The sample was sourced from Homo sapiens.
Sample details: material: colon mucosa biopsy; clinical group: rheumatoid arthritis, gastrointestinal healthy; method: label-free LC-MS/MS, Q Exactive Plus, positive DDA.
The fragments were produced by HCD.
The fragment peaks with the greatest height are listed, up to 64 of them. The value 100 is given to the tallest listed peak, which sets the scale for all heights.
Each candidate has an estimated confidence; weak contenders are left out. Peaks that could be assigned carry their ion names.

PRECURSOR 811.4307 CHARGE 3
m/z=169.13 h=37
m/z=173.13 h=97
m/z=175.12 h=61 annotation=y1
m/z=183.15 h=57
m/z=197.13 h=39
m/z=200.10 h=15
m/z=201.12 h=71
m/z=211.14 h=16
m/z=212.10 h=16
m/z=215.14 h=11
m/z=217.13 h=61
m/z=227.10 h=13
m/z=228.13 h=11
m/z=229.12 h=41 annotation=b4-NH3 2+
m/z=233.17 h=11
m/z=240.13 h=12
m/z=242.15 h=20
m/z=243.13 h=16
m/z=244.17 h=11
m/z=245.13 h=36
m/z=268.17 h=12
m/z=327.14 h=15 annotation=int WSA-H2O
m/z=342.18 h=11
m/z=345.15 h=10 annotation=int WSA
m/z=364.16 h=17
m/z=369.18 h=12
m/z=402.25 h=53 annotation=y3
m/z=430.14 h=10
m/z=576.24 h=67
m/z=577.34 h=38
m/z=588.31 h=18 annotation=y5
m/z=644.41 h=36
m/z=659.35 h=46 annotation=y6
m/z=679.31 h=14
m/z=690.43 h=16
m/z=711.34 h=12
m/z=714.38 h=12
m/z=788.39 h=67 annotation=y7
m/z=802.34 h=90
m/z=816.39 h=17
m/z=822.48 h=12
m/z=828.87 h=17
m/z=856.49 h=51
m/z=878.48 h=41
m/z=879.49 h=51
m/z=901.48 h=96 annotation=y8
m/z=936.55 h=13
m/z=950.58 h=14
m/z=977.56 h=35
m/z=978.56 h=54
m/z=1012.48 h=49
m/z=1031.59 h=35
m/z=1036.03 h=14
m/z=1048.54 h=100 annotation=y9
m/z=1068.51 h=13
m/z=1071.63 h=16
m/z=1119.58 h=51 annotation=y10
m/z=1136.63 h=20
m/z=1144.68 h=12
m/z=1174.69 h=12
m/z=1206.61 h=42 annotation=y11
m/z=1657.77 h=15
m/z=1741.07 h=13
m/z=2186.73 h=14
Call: VARM[Oxidation]IPKVEWSAFLEAADNLR [90%]
Molecular formula: C109H174N30O31S
Theoretical neutral mass: 2431.2682 Da
Bonds covered: 9 of 20
Source protein: Multifunctional methyltransferase subunit TRM112-like protein (TRMT112, Q9UI30)
Protein positions: 42-62
Measured neutral mass: 2431.270 Da